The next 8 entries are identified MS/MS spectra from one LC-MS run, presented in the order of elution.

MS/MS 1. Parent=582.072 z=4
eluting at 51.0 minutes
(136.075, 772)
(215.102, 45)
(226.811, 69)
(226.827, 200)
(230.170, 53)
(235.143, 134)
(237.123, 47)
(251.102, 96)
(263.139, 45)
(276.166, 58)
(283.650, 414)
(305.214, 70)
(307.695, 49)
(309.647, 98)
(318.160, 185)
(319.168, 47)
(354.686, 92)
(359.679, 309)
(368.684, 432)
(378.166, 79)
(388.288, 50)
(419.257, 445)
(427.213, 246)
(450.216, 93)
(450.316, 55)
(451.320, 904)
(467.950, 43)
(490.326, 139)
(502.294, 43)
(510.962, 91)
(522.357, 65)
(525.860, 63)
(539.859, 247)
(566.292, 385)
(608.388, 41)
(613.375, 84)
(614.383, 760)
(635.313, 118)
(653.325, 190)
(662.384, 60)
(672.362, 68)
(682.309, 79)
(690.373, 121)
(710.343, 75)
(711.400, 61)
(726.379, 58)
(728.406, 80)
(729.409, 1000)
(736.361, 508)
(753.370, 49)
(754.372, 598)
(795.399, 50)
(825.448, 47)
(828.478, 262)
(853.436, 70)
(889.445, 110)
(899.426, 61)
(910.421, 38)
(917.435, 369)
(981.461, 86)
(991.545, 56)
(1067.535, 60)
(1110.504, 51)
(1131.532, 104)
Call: [TMTpro]-ELK[TMTpro]VHEGELYNETR
Reliability: 90%
Assigned peaks:
(136.075, 772) [Y immonium]
(215.102, 45) [?]
(226.811, 69) [?]
(226.827, 200) [?]
(230.170, 53) [?]
(235.143, 134) [?]
(237.123, 47) [?]
(251.102, 96) [?]
(263.139, 45) [?]
(276.166, 58) [y2]
(283.650, 414) [?]
(305.214, 70) [tag ion]
(307.695, 49) [?]
(309.647, 98) [?]
(318.160, 185) [?]
(319.168, 47) [?]
(354.686, 92) [?]
(359.679, 309) [?]
(368.684, 432) [?]
(378.166, 79) [?]
(388.288, 50) [?]
(419.257, 445) [?]
(427.213, 246) [?]
(450.216, 93) [?]
(450.316, 55) [?]
(451.320, 904) [?]
(467.950, 43) [b7(3+)]
(490.326, 139) [b3(2+)]
(502.294, 43) [?]
(510.962, 91) [b8(3+)]
(522.357, 65) [?]
(525.860, 63) [?]
(539.859, 247) [b4(2+)]
(566.292, 385) [?]
(608.388, 41) [b5(2+)]
(613.375, 84) [?]
(614.383, 760) [?]
(635.313, 118) [?]
(653.325, 190) [?]
(662.384, 60) [?]
(672.362, 68) [?]
(682.309, 79) [y5]
(690.373, 121) [?]
(710.343, 75) [?]
(711.400, 61) [?]
(726.379, 58) [?]
(728.406, 80) [?]
(729.409, 1000) [?]
(736.361, 508) [?]
(753.370, 49) [?]
(754.372, 598) [?]
(795.399, 50) [y6]
(825.448, 47) [?]
(828.478, 262) [?]
(853.436, 70) [?]
(889.445, 110) [?]
(899.426, 61) [?]
(910.421, 38) [?]
(917.435, 369) [?]
(981.461, 86) [y8]
(991.545, 56) [?]
(1067.535, 60) [?]
(1110.504, 51) [y9]
(1131.532, 104) [?]
Looks chimeric with: [TMTpro]-NM[Oxidation]STYVDYK[TMTpro] (3+, m/z 582.31): 451.320 = y1; 566.292 = b2; 614.383 = y2; 653.325 = b3; 729.409 = y3; 754.372 = b4; 828.478 = y4; 917.435 = b5; 991.545 = y5; 1131.532 = b7

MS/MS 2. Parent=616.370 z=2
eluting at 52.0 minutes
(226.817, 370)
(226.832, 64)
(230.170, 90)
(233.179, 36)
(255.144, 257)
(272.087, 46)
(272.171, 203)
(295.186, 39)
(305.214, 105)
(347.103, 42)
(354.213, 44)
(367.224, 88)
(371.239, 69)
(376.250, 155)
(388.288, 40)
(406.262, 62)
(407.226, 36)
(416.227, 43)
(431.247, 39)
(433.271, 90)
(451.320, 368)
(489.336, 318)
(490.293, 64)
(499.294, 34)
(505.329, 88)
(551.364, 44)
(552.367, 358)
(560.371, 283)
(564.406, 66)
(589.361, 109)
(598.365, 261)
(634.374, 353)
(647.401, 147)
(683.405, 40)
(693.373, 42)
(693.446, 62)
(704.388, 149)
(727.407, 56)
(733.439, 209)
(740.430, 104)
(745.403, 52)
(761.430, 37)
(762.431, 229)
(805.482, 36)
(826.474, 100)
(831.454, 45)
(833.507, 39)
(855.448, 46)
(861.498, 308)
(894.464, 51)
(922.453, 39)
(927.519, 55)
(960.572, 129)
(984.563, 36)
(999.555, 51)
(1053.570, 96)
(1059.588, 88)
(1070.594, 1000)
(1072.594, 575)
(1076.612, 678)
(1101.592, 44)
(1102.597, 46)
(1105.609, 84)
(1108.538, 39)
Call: [TMTpro]-TVEVQVPR
Reliability: 99%
Assigned peaks:
(226.817, 370) [?]
(226.832, 64) [?]
(230.170, 90) [?]
(233.179, 36) [?]
(255.144, 257) [y2-NH3]
(272.087, 46) [?]
(272.171, 203) [y2]
(295.186, 39) [?]
(305.214, 105) [tag ion]
(347.103, 42) [?]
(354.213, 44) [y3-NH3]
(367.224, 88) [?]
(371.239, 69) [y3]
(376.250, 155) [?]
(388.288, 40) [?]
(406.262, 62) [b1]
(407.226, 36) [?]
(416.227, 43) [?]
(431.247, 39) [?]
(433.271, 90) [?]
(451.320, 368) [?]
(489.336, 318) [?]
(490.293, 64) [?]
(499.294, 34) [y4]
(505.329, 88) [b2]
(551.364, 44) [?]
(552.367, 358) [?]
(560.371, 283) [?]
(564.406, 66) [?]
(589.361, 109) [?]
(598.365, 261) [y5]
(634.374, 353) [b3]
(647.401, 147) [?]
(683.405, 40) [?]
(693.373, 42) [?]
(693.446, 62) [?]
(704.388, 149) [?]
(727.407, 56) [y6]
(733.439, 209) [b4]
(740.430, 104) [?]
(745.403, 52) [?]
(761.430, 37) [?]
(762.431, 229) [?]
(805.482, 36) [?]
(826.474, 100) [y7]
(831.454, 45) [?]
(833.507, 39) [a5]
(855.448, 46) [?]
(861.498, 308) [b5]
(894.464, 51) [?]
(922.453, 39) [?]
(927.519, 55) [?]
(960.572, 129) [b6]
(984.563, 36) [?]
(999.555, 51) [?]
(1053.570, 96) [?]
(1059.588, 88) [?]
(1070.594, 1000) [?]
(1072.594, 575) [?]
(1076.612, 678) [?]
(1101.592, 44) [?]
(1102.597, 46) [?]
(1105.609, 84) [?]
(1108.538, 39) [?]

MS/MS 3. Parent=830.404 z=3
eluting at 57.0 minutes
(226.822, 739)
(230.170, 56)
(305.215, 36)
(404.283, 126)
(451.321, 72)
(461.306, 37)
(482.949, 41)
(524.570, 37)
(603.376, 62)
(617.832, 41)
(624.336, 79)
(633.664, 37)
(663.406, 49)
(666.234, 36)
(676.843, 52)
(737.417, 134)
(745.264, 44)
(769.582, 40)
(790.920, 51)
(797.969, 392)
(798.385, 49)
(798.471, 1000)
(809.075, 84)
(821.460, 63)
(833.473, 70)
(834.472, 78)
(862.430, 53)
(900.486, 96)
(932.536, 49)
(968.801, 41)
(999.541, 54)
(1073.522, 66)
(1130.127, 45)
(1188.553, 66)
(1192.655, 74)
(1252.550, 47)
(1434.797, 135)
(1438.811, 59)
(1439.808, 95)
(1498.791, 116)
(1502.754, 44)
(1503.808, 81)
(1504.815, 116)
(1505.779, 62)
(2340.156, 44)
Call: [TMTpro]-STMIYVTHDQM[Oxidation]EATTLGDR
Reliability: 90%
Assigned peaks:
(226.822, 739) [?]
(230.170, 56) [?]
(305.215, 36) [tag ion]
(404.283, 126) [?]
(451.321, 72) [?]
(461.306, 37) [?]
(482.949, 41) [?]
(524.570, 37) [?]
(603.376, 62) [?]
(617.832, 41) [?]
(624.336, 79) [b3]
(633.664, 37) [?]
(663.406, 49) [?]
(666.234, 36) [?]
(676.843, 52) [b9(2+)]
(737.417, 134) [b4]
(745.264, 44) [?]
(769.582, 40) [?]
(790.920, 51) [?]
(797.969, 392) [?]
(798.385, 49) [?]
(798.471, 1000) [?]
(809.075, 84) [precursor-CH4SO(3+)]
(821.460, 63) [?]
(833.473, 70) [?]
(834.472, 78) [?]
(862.430, 53) [y8]
(900.486, 96) [b5]
(932.536, 49) [?]
(968.801, 41) [?]
(999.541, 54) [b6]
(1073.522, 66) [y10-CH4SO]
(1130.127, 45) [?]
(1188.553, 66) [y11-CH4SO]
(1192.655, 74) [?]
(1252.550, 47) [y11]
(1434.797, 135) [?]
(1438.811, 59) [?]
(1439.808, 95) [?]
(1498.791, 116) [?]
(1502.754, 44) [?]
(1503.808, 81) [?]
(1504.815, 116) [?]
(1505.779, 62) [?]
(2340.156, 44) [?]

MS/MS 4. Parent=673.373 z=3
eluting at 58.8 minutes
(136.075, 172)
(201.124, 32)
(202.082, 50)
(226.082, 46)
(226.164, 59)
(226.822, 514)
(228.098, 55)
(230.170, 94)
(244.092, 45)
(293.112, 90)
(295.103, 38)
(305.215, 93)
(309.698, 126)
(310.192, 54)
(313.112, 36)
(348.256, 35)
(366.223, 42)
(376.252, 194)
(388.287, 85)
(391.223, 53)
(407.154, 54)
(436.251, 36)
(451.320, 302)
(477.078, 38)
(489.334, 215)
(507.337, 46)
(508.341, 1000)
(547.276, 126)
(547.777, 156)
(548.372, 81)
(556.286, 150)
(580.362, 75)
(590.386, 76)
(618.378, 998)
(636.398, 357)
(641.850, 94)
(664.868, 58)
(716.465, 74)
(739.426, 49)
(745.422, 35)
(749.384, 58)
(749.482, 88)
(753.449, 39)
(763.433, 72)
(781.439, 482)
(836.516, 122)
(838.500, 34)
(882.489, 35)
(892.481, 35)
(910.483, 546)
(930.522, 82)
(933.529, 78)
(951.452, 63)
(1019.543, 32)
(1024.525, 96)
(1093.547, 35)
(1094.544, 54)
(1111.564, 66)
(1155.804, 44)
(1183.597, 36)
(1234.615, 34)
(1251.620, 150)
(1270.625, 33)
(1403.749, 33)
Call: [TMTpro]-ALEYENSASLQGK[TMTpro]
Reliability: 99%
Assigned peaks:
(136.075, 172) [Y immonium]
(201.124, 32) [int. SL]
(202.082, 50) [int. NS]
(226.082, 46) [int. EN-H2O]
(226.164, 59) [y1(2+)]
(226.822, 514) [?]
(228.098, 55) [?]
(230.170, 94) [?]
(244.092, 45) [int. EN]
(293.112, 90) [int. EY]
(295.103, 38) [?]
(305.215, 93) [tag ion]
(309.698, 126) [?]
(310.192, 54) [y3-NH3(2+)]
(313.112, 36) [?]
(348.256, 35) [a1]
(366.223, 42) [?]
(376.252, 194) [b1]
(388.287, 85) [?]
(391.223, 53) [?]
(407.154, 54) [int. YEN]
(436.251, 36) [?]
(451.320, 302) [y1]
(477.078, 38) [?]
(489.334, 215) [b2]
(507.337, 46) [?]
(508.341, 1000) [y2]
(547.276, 126) [?]
(547.777, 156) [?]
(548.372, 81) [?]
(556.286, 150) [?]
(580.362, 75) [?]
(590.386, 76) [a3]
(618.378, 998) [b3]
(636.398, 357) [y3]
(641.850, 94) [?]
(664.868, 58) [?]
(716.465, 74) [?]
(739.426, 49) [?]
(745.422, 35) [?]
(749.384, 58) [?]
(749.482, 88) [y4]
(753.449, 39) [a4]
(763.433, 72) [b4-H2O]
(781.439, 482) [b4]
(836.516, 122) [y5]
(838.500, 34) [?]
(882.489, 35) [a5]
(892.481, 35) [?]
(910.483, 546) [b5]
(930.522, 82) [?]
(933.529, 78) [?]
(951.452, 63) [?]
(1019.543, 32) [?]
(1024.525, 96) [b6]
(1093.547, 35) [b7-H2O]
(1094.544, 54) [?]
(1111.564, 66) [b7]
(1155.804, 44) [?]
(1183.597, 36) [?]
(1234.615, 34) [?]
(1251.620, 150) [b9-H2O]
(1270.625, 33) [?]
(1403.749, 33) [?]

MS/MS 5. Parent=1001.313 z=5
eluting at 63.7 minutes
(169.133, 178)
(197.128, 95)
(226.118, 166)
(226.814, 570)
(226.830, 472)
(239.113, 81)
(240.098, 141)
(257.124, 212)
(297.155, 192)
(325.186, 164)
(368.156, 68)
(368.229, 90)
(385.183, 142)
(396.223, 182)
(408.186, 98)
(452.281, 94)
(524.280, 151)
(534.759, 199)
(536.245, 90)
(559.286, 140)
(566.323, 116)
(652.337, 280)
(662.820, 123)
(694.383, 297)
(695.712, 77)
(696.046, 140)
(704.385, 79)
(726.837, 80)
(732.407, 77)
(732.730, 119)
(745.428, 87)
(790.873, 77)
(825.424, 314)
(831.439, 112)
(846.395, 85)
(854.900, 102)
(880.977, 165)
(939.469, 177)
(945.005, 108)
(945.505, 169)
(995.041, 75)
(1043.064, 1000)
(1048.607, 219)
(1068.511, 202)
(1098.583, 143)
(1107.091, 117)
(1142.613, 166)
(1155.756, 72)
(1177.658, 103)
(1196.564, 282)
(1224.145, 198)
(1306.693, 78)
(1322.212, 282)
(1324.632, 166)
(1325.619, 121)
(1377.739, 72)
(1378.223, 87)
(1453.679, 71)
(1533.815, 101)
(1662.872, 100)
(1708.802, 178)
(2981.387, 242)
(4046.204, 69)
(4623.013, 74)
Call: [TMTpro]-FNQMNEQQQQQPQAVQQPVYAQPVQVQQVEEPK[TMTpro]ENTR
Reliability: 99%
Assigned peaks:
(169.133, 178) [int. PV-CO]
(197.128, 95) [int. PV]
(226.118, 166) [int. QP]
(226.814, 570) [?]
(226.830, 472) [?]
(239.113, 81) [?]
(240.098, 141) [?]
(257.124, 212) [int. QQ]
(297.155, 192) [int. PQA]
(325.186, 164) [int. QPV]
(368.156, 68) [?]
(368.229, 90) [?]
(385.183, 142) [int. QQQ]
(396.223, 182) [int. PQAV]
(408.186, 98) [?]
(452.281, 94) [b1]
(524.280, 151) [int. PQAVQ]
(534.759, 199) [?]
(536.245, 90) [?]
(559.286, 140) [int. PVYAQ]
(566.323, 116) [b2]
(652.337, 280) [int. PQAVQQ]
(662.820, 123) [?]
(694.383, 297) [b3]
(695.712, 77) [y15(3+)]
(696.046, 140) [y15(3+) isotope]
(704.385, 79) [?]
(726.837, 80) [?]
(732.407, 77) [?]
(732.730, 119) [?]
(745.428, 87) [?]
(790.873, 77) [?]
(825.424, 314) [b4]
(831.439, 112) [y11(2+)]
(846.395, 85) [?]
(854.900, 102) [?]
(880.977, 165) [y12(2+)]
(939.469, 177) [b5]
(945.005, 108) [y13(2+)]
(945.505, 169) [y13(2+) isotope]
(995.041, 75) [?]
(1043.064, 1000) [y15(2+)]
(1048.607, 219) [y6]
(1068.511, 202) [b6]
(1098.583, 143) [y16-NH3(2+)]
(1107.091, 117) [y16(2+)]
(1142.613, 166) [y17(2+)]
(1155.756, 72) [?]
(1177.658, 103) [y7]
(1196.564, 282) [b7]
(1224.145, 198) [y18(2+)]
(1306.693, 78) [y8]
(1322.212, 282) [y20(2+)]
(1324.632, 166) [b8]
(1325.619, 121) [?]
(1377.739, 72) [?]
(1378.223, 87) [?]
(1453.679, 71) [?]
(1533.815, 101) [y10]
(1662.872, 100) [?]
(1708.802, 178) [b11]
(2981.387, 242) [?]
(4046.204, 69) [?]
(4623.013, 74) [?]

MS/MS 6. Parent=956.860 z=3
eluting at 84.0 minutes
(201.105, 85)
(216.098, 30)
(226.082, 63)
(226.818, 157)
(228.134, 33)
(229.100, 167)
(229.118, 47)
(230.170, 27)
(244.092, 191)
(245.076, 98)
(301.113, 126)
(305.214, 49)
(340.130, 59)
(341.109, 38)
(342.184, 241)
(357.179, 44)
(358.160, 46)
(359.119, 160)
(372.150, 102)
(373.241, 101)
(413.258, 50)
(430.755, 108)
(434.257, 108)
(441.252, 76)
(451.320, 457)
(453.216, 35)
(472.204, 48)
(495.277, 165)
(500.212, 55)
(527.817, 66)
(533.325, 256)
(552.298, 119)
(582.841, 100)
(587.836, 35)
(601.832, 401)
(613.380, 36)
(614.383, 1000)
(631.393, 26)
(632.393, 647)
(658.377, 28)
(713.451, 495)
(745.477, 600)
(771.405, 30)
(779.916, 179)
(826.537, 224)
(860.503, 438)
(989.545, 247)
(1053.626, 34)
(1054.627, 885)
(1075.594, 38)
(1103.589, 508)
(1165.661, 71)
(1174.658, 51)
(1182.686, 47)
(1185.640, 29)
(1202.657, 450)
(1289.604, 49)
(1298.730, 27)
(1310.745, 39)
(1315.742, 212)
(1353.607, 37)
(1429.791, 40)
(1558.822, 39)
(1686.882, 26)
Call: [TMTpro]-EVVIDENVINEGAQPMLVYK[TMTpro]
Reliability: 99%
Assigned peaks:
(201.105, 85) [int. PM-CO]
(216.098, 30) [int. EN-CO]
(226.082, 63) [int. EN-H2O]
(226.818, 157) [?]
(228.134, 33) [int. IN]
(229.100, 167) [int. PM]
(229.118, 47) [int. ID]
(230.170, 27) [?]
(244.092, 191) [int. EN]
(245.076, 98) [int. DE]
(301.113, 126) [int. NEG]
(305.214, 49) [tag ion]
(340.130, 59) [?]
(341.109, 38) [int. DEN-H2O]
(342.184, 241) [int. PML]
(357.179, 44) [int. INE]
(358.160, 46) [int. IDE]
(359.119, 160) [int. DEN]
(372.150, 102) [int. NEGA]
(373.241, 101) [?]
(413.258, 50) [?]
(430.755, 108) [?]
(434.257, 108) [b1]
(441.252, 76) [int. PMLV]
(451.320, 457) [y1]
(453.216, 35) [?]
(472.204, 48) [int. IDEN]
(495.277, 165) [?]
(500.212, 55) [?]
(527.817, 66) [y6(2+)]
(533.325, 256) [b2]
(552.298, 119) [?]
(582.841, 100) [?]
(587.836, 35) [?]
(601.832, 401) [?]
(613.380, 36) [?]
(614.383, 1000) [y2]
(631.393, 26) [?]
(632.393, 647) [b3]
(658.377, 28) [?]
(713.451, 495) [y3]
(745.477, 600) [b4]
(771.405, 30) [?]
(779.916, 179) [?]
(826.537, 224) [y4]
(860.503, 438) [b5]
(989.545, 247) [b6]
(1053.626, 34) [?]
(1054.627, 885) [y6]
(1075.594, 38) [a7]
(1103.589, 508) [b7]
(1165.661, 71) [y7-NH3]
(1174.658, 51) [a8]
(1182.686, 47) [y7]
(1185.640, 29) [b8-NH3]
(1202.657, 450) [b8]
(1289.604, 49) [?]
(1298.730, 27) [?]
(1310.745, 39) [y9]
(1315.742, 212) [b9]
(1353.607, 37) [?]
(1429.791, 40) [b10]
(1558.822, 39) [b11]
(1686.882, 26) [b13]

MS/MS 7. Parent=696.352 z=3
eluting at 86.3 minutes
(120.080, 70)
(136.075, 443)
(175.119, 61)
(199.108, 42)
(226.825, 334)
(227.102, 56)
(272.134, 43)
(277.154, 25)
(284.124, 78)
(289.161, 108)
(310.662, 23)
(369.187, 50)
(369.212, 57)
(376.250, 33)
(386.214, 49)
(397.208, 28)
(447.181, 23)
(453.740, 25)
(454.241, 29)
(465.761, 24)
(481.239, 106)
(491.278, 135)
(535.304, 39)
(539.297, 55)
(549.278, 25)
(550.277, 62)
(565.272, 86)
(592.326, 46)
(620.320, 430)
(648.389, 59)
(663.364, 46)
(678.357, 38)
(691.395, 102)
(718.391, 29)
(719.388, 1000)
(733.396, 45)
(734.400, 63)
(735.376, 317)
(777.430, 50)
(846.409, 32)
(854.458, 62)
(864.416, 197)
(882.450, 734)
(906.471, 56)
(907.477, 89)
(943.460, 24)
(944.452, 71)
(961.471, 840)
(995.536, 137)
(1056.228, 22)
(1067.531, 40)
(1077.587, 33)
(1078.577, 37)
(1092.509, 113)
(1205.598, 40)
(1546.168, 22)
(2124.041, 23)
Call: [TMTpro]-ADEVYLMPEGLFENR
Reliability: 99%
Assigned peaks:
(120.080, 70) [F immonium]
(136.075, 443) [Y immonium]
(175.119, 61) [y1]
(199.108, 42) [int. PE-CO]
(226.825, 334) [?]
(227.102, 56) [int. PE]
(272.134, 43) [y2-NH3]
(277.154, 25) [int. YL]
(284.124, 78) [int. PEG]
(289.161, 108) [y2]
(310.662, 23) [?]
(369.187, 50) [?]
(369.212, 57) [?]
(376.250, 33) [b1]
(386.214, 49) [?]
(397.208, 28) [int. PEGL]
(447.181, 23) [?]
(453.740, 25) [?]
(454.241, 29) [?]
(465.761, 24) [?]
(481.239, 106) [y8(2+)]
(491.278, 135) [b2]
(535.304, 39) [?]
(539.297, 55) [?]
(549.278, 25) [?]
(550.277, 62) [?]
(565.272, 86) [y4]
(592.326, 46) [a3]
(620.320, 430) [b3]
(648.389, 59) [?]
(663.364, 46) [?]
(678.357, 38) [y5]
(691.395, 102) [a4]
(718.391, 29) [?]
(719.388, 1000) [b4]
(733.396, 45) [?]
(734.400, 63) [?]
(735.376, 317) [y6]
(777.430, 50) [?]
(846.409, 32) [y7-H2O]
(854.458, 62) [a5]
(864.416, 197) [y7]
(882.450, 734) [b5]
(906.471, 56) [?]
(907.477, 89) [?]
(943.460, 24) [y8-H2O]
(944.452, 71) [y8-NH3]
(961.471, 840) [y8]
(995.536, 137) [b6]
(1056.228, 22) [?]
(1067.531, 40) [?]
(1077.587, 33) [?]
(1078.577, 37) [?]
(1092.509, 113) [y9]
(1205.598, 40) [y10]
(1546.168, 22) [?]
(2124.041, 23) [?]
Looks chimeric with: [TMTpro]-TELEELGFEALYPNR (3+, m/z 695.70): 386.214 = y3; 535.304 = b2; 549.278 = y4; 648.389 = b3; 733.396 = y6; 777.430 = b4; 906.471 = b5

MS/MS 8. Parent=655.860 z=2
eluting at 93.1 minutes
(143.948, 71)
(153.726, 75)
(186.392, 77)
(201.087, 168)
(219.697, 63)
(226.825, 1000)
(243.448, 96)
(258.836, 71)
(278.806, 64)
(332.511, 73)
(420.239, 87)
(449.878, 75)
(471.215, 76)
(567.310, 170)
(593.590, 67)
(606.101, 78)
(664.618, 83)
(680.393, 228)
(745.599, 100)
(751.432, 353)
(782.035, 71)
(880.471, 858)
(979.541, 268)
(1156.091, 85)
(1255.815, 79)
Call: [TMTpro]-DFLAEVLEA
Reliability: 99%
Assigned peaks:
(143.948, 71) [?]
(153.726, 75) [?]
(186.392, 77) [?]
(201.087, 168) [y2-H2O]
(219.697, 63) [?]
(226.825, 1000) [?]
(243.448, 96) [?]
(258.836, 71) [?]
(278.806, 64) [?]
(332.511, 73) [?]
(420.239, 87) [b1]
(449.878, 75) [?]
(471.215, 76) [?]
(567.310, 170) [b2]
(593.590, 67) [?]
(606.101, 78) [?]
(664.618, 83) [?]
(680.393, 228) [b3]
(745.599, 100) [?]
(751.432, 353) [b4]
(782.035, 71) [?]
(880.471, 858) [b5]
(979.541, 268) [b6]
(1156.091, 85) [?]
(1255.815, 79) [?]

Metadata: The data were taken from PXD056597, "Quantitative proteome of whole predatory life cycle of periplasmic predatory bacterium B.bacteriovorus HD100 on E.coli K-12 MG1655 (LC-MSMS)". The sample is from Bdellovibrio bacteriovorus HD100. Conditions of this sample: strain: HD100 and K-12 MG1655; material: cell pellet; genotype: wild type; medium: Ca/HEPES buffer. Enzyme: trypsin. Spectrometer: Orbitrap Fusion Lumos.